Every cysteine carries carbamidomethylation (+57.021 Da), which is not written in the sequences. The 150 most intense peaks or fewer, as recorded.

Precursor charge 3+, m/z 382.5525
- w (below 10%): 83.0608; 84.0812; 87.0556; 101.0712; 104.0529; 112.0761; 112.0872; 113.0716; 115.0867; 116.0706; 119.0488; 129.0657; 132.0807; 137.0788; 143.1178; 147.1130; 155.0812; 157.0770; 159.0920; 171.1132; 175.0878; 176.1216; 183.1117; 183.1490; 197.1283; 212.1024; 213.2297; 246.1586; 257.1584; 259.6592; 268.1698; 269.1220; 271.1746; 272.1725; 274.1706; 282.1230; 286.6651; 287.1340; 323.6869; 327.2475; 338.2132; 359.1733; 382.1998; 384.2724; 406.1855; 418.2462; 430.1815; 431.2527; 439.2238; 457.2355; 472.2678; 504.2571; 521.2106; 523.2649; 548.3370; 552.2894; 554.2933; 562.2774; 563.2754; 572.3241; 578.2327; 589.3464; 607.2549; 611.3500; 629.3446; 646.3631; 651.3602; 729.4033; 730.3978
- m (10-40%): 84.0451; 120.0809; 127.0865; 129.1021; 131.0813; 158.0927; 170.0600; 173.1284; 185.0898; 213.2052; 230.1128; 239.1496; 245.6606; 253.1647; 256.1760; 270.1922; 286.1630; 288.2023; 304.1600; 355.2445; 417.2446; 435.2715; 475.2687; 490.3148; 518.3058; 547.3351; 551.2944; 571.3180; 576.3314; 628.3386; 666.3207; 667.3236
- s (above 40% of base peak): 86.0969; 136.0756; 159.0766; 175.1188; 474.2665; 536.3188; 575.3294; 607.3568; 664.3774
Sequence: VRVYGPGLER, 99%
PTMs: none
Theoretical neutral mass: 1144.6353 Da
Mass error: +0.3 ppm
Share of listed intensity explained: 53%
Backbone bonds with an ion: 8 of 9
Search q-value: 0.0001
Source protein: Uncharacterized protein (DPMN_118122, A0A9D4JN80)
Location: 2488-2497
Observed mass: 1144.636 Da
Order not fixed by the main ion series: V1-R2
Assigned peaks: 84.0451 imm. E-H2O; 86.0969 imm. L/I; 112.0872 imm. R-NH3; 120.0809 b_2-NH3(2+); 127.0865 internal GP-CO; 136.0756 imm. Y; 137.0788 imm. Y M+1; 143.1178 internal GL-CO; 155.0812 internal GP; 158.0927 y_1-NH3; 171.1132 internal GL; 175.1188 y_1; 176.1216 y_1 M+1; 212.1024 internal GPG; 239.1496 b_2-NH3; 256.1760 b_2; 259.6592 b_4(2+); 286.1630 y_5(2+); 286.6651 y_5(2+) M+1; 287.1340 y_2-NH3; 304.1600 y_2; 327.2475 a_3; 355.2445 b_3; 417.2446 y_3; 418.2462 y_3 M+1; 457.2355 y_4-NH3; 474.2665 y_4; 475.2687 y_4 M+1; 490.3148 a_4; 518.3058 b_4; 547.3351 a_5; 548.3370 a_5 M+1; 554.2933 y_5-NH3; 571.3180 y_5; 572.3241 y_5 M+1; 575.3294 b_5; 576.3314 b_5 M+1; 628.3386 y_6; 629.3446 y_6 M+1; 729.4033 b_7
Likely also present: TGATFIR (2+), giving 159.0766 b_2; 230.1128 b_3; 288.2023 y_2; 435.2715 y_3; 536.3188 y_4; 607.3568 y_5; 664.3774 y_6

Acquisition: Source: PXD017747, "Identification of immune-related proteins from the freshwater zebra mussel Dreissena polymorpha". Species of origin: Dreissena polymorpha. The digestion used trypsin. Data acquired on Q Exactive HF.